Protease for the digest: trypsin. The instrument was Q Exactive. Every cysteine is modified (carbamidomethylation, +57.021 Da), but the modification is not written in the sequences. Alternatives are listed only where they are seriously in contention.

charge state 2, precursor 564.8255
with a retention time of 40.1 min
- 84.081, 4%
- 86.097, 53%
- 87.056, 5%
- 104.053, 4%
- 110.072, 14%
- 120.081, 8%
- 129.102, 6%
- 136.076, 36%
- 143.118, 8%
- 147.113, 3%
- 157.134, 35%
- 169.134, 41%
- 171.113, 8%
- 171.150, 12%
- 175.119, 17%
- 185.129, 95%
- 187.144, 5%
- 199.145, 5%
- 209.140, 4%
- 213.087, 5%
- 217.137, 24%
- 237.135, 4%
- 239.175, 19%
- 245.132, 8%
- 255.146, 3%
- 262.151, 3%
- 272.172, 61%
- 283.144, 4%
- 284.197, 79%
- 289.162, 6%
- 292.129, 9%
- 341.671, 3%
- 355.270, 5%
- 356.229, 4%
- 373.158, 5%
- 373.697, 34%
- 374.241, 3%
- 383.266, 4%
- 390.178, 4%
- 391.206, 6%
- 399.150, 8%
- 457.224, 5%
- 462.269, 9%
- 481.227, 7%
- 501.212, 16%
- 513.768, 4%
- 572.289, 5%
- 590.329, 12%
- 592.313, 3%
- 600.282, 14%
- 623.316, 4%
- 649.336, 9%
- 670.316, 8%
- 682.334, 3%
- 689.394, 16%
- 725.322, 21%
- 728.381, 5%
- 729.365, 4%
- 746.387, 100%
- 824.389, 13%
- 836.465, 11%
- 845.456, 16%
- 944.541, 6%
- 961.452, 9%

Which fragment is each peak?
{"147.113": "y1+ +K", "374.241": "y3+ +QV", "592.313": "y5+ +SM", "649.336": "y6+ +G", "746.387": "y7+ +P", "373.697": "y7++", "845.456": "y8+ +V", "185.129": "b2+ +AL", "284.197": "b3+ +V", "383.266": "b4+ +V", "129.102": "y1-H2O+", "356.229": "y3-H2O+", "728.381": "y7-H2O+", "729.365": "y7-NH3+", "157.134": "a2+", "355.270": "a4+", "171.150": "int VV-CO", "199.145": "int VV", "501.212": "int PGSMQ", "600.282": "int PGSMQV", "84.081": "imm(K-NH3)", "86.097": "imm(L/I)", "104.053": "imm(M)"}

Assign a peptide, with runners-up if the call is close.
ALVVPGSMQVK
Confidence: almost certain, 99%

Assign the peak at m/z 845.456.
The ion at m/z 845.456 is y8+, corresponding to the last 8 residues (VPGSMQVK), charge 1+.

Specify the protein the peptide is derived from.
3-isopropylmalate dehydratase large subunit (leuC, Q0RDK7), residues 373 to 383.

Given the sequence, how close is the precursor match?
Taking 564.8259 as the calculated m/z, the error equals -0.7 ppm.